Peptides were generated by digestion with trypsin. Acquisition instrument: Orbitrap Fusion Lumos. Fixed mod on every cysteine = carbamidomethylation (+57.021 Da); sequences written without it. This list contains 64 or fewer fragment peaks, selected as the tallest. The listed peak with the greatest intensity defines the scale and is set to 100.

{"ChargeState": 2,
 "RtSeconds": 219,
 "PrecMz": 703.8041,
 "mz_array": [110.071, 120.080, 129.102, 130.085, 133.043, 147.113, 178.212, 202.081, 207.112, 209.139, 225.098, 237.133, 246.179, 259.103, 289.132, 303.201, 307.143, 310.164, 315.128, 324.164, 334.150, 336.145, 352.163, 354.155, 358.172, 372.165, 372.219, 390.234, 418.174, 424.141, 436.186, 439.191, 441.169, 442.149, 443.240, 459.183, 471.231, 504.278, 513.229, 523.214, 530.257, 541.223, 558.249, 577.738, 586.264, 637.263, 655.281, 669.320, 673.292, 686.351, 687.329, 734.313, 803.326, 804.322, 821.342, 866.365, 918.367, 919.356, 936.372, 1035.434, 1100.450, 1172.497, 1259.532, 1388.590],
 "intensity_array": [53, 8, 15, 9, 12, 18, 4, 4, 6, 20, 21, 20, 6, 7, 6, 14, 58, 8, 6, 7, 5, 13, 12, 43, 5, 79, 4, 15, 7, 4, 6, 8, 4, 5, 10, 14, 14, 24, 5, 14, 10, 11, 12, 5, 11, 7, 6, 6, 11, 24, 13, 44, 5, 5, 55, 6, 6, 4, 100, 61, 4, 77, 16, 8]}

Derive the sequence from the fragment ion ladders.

From precursor m/z 703.8041 and charge 2+, the neutral mass comes to 1405.594 Da.

y ions, from the C-terminus, starting at water plus a proton (19.018):
y1 147.113: +128.095 = K
y2 307.143: +160.030 = C(+57.02)
y3 436.186: +129.043 = E
y4 523.214: +87.028 = S
y5 637.263: +114.049 = N
y6 734.313: +97.050 = P
y7 821.342: +87.029 = S
y8 936.372: +115.030 = D
y9 1035.434: +99.062 = V
y10 1172.497: +137.063 = H
y11 1259.532: +87.035 = S
Last y ion to whole peptide (MH+): 147.07 = F

b ions: N-terminus first, starting mass one proton (1.007):
b? 372.165: +371.158 = a gap, not read here
b? 471.231: +99.066 = V
b? 586.264: +115.033 = D
b? 673.292: +87.028 = S
b? 1100.450: +427.158 = a gap, not read here
Spacing between the final b ion and MH+ minus water: 288.14 = maybe C(+57.02) + K; order not shown

Peptide match FSHVDSPNSECK; calc. mass 1405.593 Da.

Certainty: very strong, 99%
Assigned peaks: 110.071 immonium H, 120.080 immonium F, 129.102 y1-H2O, 130.085 y1-NH3, 133.043 immonium C(cam), 147.113 y1, 202.081 internal-NS, 207.112 a2, 209.139 internal-HV-CO, 225.098 internal-SH, 237.133 internal-HV, 289.132 y2-H2O, 307.143 y2, 324.164 internal-SHV, 352.163 internal-HVD, 354.155 b3-H2O, 372.165 b3, 418.174 y3-H2O, 436.186 y3, 439.191 internal-SHVD, 443.240 a4, 471.231 b4, 523.214 y4, 577.738 y10-H2O++, 586.264 b5, 637.263 y5, 655.281 b6-H2O, 673.292 b6, 734.313 y6, 803.326 y7-H2O, 804.322 y7-NH3, 821.342 y7, 866.365 b8-H2O, 918.367 y8-H2O, 919.356 y8-NH3, 936.372 y8, 1035.434 y9, 1100.450 b10, 1172.497 y10, 1259.532 y11